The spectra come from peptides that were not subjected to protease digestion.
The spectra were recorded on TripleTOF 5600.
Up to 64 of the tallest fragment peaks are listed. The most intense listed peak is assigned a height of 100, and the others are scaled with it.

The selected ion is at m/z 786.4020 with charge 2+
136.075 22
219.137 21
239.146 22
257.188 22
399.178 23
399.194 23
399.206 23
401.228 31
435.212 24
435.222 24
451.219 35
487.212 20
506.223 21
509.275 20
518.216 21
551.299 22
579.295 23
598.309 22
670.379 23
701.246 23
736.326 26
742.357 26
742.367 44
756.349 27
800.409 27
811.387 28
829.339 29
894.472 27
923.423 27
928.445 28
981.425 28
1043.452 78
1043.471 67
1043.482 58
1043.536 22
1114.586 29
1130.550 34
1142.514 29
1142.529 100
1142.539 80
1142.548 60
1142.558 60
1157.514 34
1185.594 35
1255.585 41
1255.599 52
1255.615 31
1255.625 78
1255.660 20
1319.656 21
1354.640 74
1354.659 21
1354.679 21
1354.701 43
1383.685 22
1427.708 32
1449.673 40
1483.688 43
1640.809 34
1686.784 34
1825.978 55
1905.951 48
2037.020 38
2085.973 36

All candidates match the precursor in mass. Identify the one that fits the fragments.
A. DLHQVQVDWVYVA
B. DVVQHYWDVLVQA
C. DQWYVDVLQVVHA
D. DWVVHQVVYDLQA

DVVQHYWDVLVQA, choice B. Matching b and y ions: 1 for A, 8 for B, 0 for C and 1 for D.

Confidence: almost certain
Peaks accounted for: 1130.550 = y9; 579.295 = b5; 742.357 = b6; 928.445 = b7; 1043.452 = b8; 1142.529 = b9; 1255.615 = b10; 1354.679 = b11; 551.299 = a5; 136.075 = imm. Y